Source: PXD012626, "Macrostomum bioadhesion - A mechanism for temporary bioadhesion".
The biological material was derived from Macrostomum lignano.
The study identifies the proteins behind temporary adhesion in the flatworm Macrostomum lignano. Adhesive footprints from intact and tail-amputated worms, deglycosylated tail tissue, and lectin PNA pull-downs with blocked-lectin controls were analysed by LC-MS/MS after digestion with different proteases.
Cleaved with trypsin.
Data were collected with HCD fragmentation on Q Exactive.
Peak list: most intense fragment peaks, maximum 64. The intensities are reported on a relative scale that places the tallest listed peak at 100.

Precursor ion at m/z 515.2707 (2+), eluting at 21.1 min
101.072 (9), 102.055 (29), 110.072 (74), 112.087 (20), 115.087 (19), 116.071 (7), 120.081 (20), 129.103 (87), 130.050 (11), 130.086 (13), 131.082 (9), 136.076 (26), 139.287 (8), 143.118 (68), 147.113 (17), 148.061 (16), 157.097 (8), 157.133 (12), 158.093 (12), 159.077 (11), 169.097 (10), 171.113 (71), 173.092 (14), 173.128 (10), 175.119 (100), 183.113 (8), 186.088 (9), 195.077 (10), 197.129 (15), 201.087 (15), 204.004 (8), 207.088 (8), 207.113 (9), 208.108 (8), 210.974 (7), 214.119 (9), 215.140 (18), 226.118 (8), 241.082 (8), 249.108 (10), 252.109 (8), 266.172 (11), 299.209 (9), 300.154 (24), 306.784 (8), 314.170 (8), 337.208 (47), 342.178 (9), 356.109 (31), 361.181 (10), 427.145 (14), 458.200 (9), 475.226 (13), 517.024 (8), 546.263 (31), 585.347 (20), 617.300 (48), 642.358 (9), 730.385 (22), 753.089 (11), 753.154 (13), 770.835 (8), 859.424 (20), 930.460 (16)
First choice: VAELAANADR
Match confidence: 0.99
Competing matches: none close
Mods: none
Elemental formula: C42H72N14O16
Mass error: +1.7 ppm
Explained intensity: 40%
Cleavages seen: 8 of 9
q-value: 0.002
Observed mass: 1028.527 Da
Residues the ladder does not order: A8-D9
Assigned peaks: imm. E at 102.055, imm. R-17 at 112.087, a2 at 143.118, y1-17 at 158.093, b2 at 171.113, y1 at 175.119, b3 at 300.154, internal-AEL at 314.170, y3 at 361.181, y4-17 at 458.200, y4 at 475.226, y5 at 546.263, y6 at 617.300, y7 at 730.385, y8 at 859.424, y9 at 930.460